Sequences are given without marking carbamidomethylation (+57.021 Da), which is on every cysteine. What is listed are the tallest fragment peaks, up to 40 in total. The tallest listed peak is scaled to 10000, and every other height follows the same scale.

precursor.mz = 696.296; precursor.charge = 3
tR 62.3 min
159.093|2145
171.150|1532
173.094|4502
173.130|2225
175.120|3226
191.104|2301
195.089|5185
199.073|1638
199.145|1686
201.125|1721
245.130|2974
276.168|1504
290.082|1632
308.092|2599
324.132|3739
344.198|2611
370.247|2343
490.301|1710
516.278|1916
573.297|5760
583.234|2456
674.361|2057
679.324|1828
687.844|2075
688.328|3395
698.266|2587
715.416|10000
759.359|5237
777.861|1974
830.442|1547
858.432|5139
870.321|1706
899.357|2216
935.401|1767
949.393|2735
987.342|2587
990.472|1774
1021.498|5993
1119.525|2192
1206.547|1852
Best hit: GHECVDCEAQETHPFVAT, 90%
PTMs: only the fixed ones
Formula: C86H127N25O32S2
Observed mass: 2085.866 Da
Cleavage: one end was not made by the enzyme
Annotation:
159.093|2145 "none"
171.150|1532 "none"
173.094|4502 "y2-H2O"
173.130|2225 "none"
175.120|3226 "none"
191.104|2301 "y2"
195.089|5185 "b2"
199.073|1638 "none"
199.145|1686 "none"
201.125|1721 "none"
245.130|2974 "none"
276.168|1504 "none"
290.082|1632 "none"
308.092|2599 "none"
324.132|3739 "b3"
344.198|2611 "int. PFV"
370.247|2343 "none"
490.301|1710 "none"
516.278|1916 "y5-H2O"
573.297|5760 "none"
583.234|2456 "b5"
674.361|2057 "none"
679.324|1828 "none"
687.844|2075 "none"
688.328|3395 "none"
698.266|2587 "b6"
715.416|10000 "none"
759.359|5237 "none"
777.861|1974 "none"
830.442|1547 "none"
858.432|5139 "none"
870.321|1706 "none"
899.357|2216 "b15²⁺"
935.401|1767 "none"
949.393|2735 "none"
987.342|2587 "b8"
990.472|1774 "none"
1021.498|5993 "none"
1119.525|2192 "none"
1206.547|1852 "none"

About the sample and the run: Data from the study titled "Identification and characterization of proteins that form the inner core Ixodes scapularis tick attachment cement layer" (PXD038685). Organisms in this study: Ixodes scapularis and Oryctolagus cuniculus. Sample details: extract: urea protein extract, trypsin digest. Protein digestion was performed with trypsin. Tandem mass spectra were obtained on Q Exactive HF.